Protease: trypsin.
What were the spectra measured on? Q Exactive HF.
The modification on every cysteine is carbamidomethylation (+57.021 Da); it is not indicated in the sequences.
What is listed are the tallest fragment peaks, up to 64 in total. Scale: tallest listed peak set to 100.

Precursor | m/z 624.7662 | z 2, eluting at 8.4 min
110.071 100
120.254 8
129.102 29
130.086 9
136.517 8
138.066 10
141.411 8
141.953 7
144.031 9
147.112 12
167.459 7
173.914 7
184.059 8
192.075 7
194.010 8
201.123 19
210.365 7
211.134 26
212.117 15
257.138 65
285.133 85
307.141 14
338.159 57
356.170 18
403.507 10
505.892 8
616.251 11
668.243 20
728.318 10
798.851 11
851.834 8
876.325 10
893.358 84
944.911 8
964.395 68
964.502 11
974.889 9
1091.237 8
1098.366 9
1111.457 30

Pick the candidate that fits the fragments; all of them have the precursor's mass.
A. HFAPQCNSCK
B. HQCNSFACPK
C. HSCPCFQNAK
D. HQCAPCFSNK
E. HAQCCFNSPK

A; HFAPQCNSCK. In terms of matched b and y ions, the counts are 8 for A, 2 for B, 2 for C, 2 for D and 2 for E.

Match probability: 0.99
Fragment assignments: imm(H) (110.071) | b2 (285.133) | y7 (893.358) | y8 (964.395) | a2 (257.138) | b3-H2O (338.159) | y9 (1111.457) | y1-H2O (129.102) | y5 (668.243) | b3 (356.170) | y2 (307.141) | y1 (147.112) | p-NH3^2 (616.251) | y7-NH3 (876.325) | y1-NH3 (130.086)